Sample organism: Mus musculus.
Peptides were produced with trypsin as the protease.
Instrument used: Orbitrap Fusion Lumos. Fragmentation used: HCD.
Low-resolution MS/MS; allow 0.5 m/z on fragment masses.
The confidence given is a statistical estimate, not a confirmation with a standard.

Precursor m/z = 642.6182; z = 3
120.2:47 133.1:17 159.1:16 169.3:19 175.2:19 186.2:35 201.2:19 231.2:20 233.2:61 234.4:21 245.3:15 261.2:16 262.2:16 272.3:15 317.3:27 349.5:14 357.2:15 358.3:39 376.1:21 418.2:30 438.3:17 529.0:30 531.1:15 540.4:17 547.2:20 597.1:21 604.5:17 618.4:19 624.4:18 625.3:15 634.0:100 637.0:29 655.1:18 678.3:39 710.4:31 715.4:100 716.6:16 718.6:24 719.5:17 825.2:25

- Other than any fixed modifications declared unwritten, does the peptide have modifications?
  Yes. The peptide carries the following: carbamidomethylation on C10.

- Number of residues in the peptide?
  Residue count: 16.

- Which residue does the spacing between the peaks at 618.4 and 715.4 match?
  The step is 97.0; proline (P) has residue mass 97.1 and matches it.

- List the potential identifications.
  {"GQMIEFTEDC(cam)PSLQDR": "99%"}

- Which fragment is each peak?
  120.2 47 Imm-F
133.1 17 n/a
159.1 16 n/a
169.3 19 n/a
175.2 19 y1
186.2 35 b2
201.2 19 n/a
231.2 20 n/a
233.2 61 n/a
234.4 21 n/a
245.3 15 n/a
261.2 16 n/a
262.2 16 n/a
272.3 15 y2-H2O
317.3 27 b3
349.5 14 n/a
357.2 15 n/a
358.3 39 y6++
376.1 21 n/a
418.2 30 y3
438.3 17 y7++
529.0 30 n/a
531.1 15 n/a
540.4 17 n/a
547.2 20 n/a
597.1 21 n/a
604.5 17 n/a
618.4 19 y5
624.4 18 n/a
625.3 15 n/a
634.0 100 n/a
637.0 29 parent-H2O+++
655.1 18 b11++
678.3 39 n/a
710.4 31 n/a
715.4 100 y6
716.6 16 y6 iso1
718.6 24 n/a
719.5 17 n/a
825.2 25 n/a